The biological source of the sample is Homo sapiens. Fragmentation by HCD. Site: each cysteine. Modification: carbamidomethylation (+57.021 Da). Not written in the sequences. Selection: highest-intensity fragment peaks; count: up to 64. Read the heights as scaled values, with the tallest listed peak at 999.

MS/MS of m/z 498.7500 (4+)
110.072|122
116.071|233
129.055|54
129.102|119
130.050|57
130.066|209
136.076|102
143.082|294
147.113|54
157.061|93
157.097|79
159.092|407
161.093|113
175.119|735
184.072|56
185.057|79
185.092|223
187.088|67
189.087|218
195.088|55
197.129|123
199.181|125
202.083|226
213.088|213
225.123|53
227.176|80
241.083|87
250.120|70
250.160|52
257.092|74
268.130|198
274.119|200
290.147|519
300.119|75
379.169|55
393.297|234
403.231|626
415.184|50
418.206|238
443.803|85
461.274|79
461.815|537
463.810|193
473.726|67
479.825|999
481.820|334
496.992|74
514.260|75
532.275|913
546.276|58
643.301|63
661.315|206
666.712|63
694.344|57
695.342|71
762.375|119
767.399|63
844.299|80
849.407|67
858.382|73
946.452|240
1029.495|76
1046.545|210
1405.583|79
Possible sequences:
#1 SNSLLHGTHVPSTEEIDR - 0.99
Mods: none | Precursor mass error: +0.0 ppm | Species: Homo sapiens | Precursor neutral mass: 1990.971 Da | Residues the ladder does not order: S1-N2, S3-V10
Fragment ions: 532.275 y4, 175.119 y1, 403.231 y3, 290.147 y2, 946.452 y8, 202.083 b2, 1046.545 b10, 661.315 y5, 110.072 Imm-H, 762.375 y6, 185.057 b2-NH3, 514.260 y4-H2O, 473.726 y8²⁺, 849.407 y7, 643.301 y5-H2O, 184.072 b2-H2O, 415.184 internal PSTE